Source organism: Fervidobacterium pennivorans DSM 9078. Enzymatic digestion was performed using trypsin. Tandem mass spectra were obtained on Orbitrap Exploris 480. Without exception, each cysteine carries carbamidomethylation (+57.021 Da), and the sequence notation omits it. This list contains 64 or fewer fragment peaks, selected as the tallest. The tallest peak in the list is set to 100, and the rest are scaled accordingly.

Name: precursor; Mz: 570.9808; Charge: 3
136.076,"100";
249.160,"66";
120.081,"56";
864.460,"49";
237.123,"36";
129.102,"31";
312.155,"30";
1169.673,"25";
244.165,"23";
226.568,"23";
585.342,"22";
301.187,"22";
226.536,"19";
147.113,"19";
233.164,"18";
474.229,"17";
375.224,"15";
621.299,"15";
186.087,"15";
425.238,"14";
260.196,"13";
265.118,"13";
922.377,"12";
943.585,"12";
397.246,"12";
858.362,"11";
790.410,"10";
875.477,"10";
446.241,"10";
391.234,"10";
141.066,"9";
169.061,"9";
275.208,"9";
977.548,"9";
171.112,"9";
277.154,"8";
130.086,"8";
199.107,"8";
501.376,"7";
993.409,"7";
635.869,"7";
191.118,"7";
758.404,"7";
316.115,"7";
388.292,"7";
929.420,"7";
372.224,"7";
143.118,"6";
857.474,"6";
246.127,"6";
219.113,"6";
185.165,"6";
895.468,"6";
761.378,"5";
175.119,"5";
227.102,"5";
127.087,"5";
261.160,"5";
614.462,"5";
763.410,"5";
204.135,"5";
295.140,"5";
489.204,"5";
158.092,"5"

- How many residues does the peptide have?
  The peptide has 16 residues.

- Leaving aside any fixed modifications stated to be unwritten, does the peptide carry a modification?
  No modifications to list.

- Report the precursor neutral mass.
  Applying (m/z − 1.00728) × 3 yields 1709.921 Da.

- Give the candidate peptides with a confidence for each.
  #1 ANGPTTPEAEEILIKK 99%

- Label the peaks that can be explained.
  129.10 y1-H2O, 130.09 y1-NH3, 147.11 y1, 158.09 a2, 169.06 b2-NH3, 186.09 b2, 275.21 y2, 388.29 y3, 501.38 y4, 585.34 y10++, 614.46 y5, 621.30 b7-H2O, 635.87 y11++, 943.59 y8, 1169.67 y10

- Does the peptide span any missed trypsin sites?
  1, on the C-terminal side of K15.

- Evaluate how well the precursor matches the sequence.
  By calculation the m/z is 570.9806, which means an error of +0.4 ppm.

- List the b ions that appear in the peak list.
  b2.